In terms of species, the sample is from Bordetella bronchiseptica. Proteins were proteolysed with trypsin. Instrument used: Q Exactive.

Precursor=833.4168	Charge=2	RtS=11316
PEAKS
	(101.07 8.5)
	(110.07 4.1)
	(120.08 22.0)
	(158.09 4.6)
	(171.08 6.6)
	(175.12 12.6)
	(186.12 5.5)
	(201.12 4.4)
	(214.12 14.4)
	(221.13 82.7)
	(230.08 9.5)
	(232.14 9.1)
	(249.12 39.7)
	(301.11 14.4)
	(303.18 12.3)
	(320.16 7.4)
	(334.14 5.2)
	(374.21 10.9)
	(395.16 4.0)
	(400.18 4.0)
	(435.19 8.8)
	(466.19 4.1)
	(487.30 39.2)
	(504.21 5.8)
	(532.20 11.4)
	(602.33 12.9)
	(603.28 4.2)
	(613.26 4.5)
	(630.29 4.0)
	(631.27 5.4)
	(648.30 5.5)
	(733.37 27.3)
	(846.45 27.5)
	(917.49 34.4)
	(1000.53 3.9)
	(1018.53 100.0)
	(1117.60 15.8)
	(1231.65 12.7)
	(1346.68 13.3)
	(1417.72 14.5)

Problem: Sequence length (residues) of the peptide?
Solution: 16 residues.

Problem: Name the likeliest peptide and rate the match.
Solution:
* TFADNVTALMDLAAGR	99%

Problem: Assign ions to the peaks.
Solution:
F immonium: 120.08
y1-NH3: 158.09
y1: 175.12
int. NV-CO: 186.12
int. VT: 201.12
int. NV: 214.12
a2: 221.13
int. DN: 230.08
y2: 232.14
b2: 249.12
int. ADN: 301.11
y3: 303.18
b3: 320.16
int. FAD: 334.14
y4: 374.21
int. ADNV: 400.18
b4: 435.19
y5: 487.30
b5-NH3: 532.20
y6: 602.33
b6-H2O: 630.29
b6-NH3: 631.27
b6: 648.30
y7: 733.37
y8: 846.45
y9: 917.49
y10-H2O: 1000.53
y10: 1018.53
y11: 1117.60
y12: 1231.65
y13: 1346.68
y14: 1417.72

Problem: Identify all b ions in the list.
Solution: b2, b3, b4 and b6.

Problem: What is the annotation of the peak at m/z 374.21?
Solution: mz=374.21; ion=y4; description=the last 4 residues (AAGR), charge 1+